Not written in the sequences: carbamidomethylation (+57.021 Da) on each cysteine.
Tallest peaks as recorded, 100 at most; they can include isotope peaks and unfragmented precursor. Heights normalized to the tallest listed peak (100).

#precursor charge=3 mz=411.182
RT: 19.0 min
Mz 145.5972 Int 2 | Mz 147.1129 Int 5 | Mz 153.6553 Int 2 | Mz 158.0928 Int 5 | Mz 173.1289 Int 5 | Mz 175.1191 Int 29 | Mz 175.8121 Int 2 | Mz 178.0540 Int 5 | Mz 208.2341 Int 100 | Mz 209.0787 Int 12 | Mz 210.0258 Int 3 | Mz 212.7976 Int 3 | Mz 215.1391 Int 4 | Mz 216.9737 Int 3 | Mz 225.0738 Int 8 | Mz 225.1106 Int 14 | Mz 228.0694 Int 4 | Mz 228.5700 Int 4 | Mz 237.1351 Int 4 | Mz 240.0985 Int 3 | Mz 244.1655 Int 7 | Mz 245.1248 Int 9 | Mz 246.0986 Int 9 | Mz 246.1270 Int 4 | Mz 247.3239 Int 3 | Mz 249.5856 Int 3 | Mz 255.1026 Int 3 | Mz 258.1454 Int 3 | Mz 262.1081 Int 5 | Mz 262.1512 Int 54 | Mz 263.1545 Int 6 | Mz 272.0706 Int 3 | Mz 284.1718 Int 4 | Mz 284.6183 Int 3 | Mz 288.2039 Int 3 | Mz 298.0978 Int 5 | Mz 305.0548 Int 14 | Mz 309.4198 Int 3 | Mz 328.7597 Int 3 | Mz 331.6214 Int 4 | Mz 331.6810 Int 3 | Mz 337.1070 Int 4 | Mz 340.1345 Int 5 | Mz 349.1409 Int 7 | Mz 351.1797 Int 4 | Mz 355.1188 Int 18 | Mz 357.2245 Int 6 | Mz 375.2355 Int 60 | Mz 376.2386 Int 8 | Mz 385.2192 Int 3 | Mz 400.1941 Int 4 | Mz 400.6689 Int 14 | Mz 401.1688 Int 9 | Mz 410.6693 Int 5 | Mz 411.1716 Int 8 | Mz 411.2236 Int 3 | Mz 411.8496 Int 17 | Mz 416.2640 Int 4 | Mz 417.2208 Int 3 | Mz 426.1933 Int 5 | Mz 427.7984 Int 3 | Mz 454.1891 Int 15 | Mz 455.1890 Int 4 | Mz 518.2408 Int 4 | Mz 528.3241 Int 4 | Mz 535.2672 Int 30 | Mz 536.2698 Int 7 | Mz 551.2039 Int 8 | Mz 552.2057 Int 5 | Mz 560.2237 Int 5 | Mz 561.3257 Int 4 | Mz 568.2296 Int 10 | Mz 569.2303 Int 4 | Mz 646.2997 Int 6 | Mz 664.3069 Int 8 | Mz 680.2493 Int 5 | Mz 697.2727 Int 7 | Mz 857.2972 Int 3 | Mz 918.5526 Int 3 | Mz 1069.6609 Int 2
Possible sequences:
  GCHVNECLSR	near certain, 99%
Calculated monoisotopic mass: 1230.5234 Da | Intensity explained: 50% | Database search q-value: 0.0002 | Protein match: Prolow-density lipoprotein receptor-related protein 1 (Lrp1, Q91ZX7) | Organism: Mus musculus | Observed mass: 1230.524 Da | Order taken from the database: G1-H3
What each peak is: y1-NH3+ (158.0928); y1+ (175.1191); internal HV (237.1351); y2-NH3+ (245.1248); y2+ (262.1512); y2+ iso1 (263.1545); b5++ (284.6183); internal CH (298.0978); b3-H2O+ (337.1070); b6-H2O++ (340.1345); b6++ (349.1409); internal HVN (351.1797); b3+ (355.1188); y3-H2O+ (357.2245); y3+ (375.2355); y3+ iso1 (376.2386); a4+ (426.1933); b4+ (454.1891); b4+ iso1 (455.1890); y4-NH3+ (518.2408); y4+ (535.2672); y4+ iso1 (536.2698); b5-NH3+ (551.2039); b5-NH3+ iso1 (552.2057); b5+ (568.2296); b5+ iso1 (569.2303); y5-H2O+ (646.2997); y5+ (664.3069); b6-NH3+ (680.2493); b6+ (697.2727); b7+ (857.2972)

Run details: The sample was sourced from Mus musculus. Sample conditions: material: cerebrospinal fluid. The peptides come from proteins digested with trypsin. Acquisition: HCD on Q Exactive HF.